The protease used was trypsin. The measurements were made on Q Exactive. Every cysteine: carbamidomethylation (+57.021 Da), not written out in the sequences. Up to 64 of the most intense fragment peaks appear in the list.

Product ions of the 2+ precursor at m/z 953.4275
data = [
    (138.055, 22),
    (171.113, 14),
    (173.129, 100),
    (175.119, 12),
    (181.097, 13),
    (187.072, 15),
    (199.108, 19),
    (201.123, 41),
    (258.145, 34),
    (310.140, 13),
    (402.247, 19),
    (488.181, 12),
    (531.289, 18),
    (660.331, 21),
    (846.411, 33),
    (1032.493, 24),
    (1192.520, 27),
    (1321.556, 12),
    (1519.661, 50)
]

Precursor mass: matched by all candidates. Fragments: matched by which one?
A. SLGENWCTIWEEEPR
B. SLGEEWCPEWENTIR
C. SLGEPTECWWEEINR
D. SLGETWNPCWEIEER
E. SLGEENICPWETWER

C, SLGEPTECWWEEINR.

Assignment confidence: 99%
Annotation: 171.11 (int(LG)), 173.13 (a2), 175.12 (y1), 181.10 (int(PT-H2O)), 187.07 (int(GE)), 199.11 (int(PT)), 201.12 (b2), 258.15 (b3), 402.25 (y3), 488.18 (int(PTEC)), 531.29 (y4), 660.33 (y5), 846.41 (y6), 1032.49 (y7), 1192.52 (y8), 1321.56 (y9), 1519.66 (y11)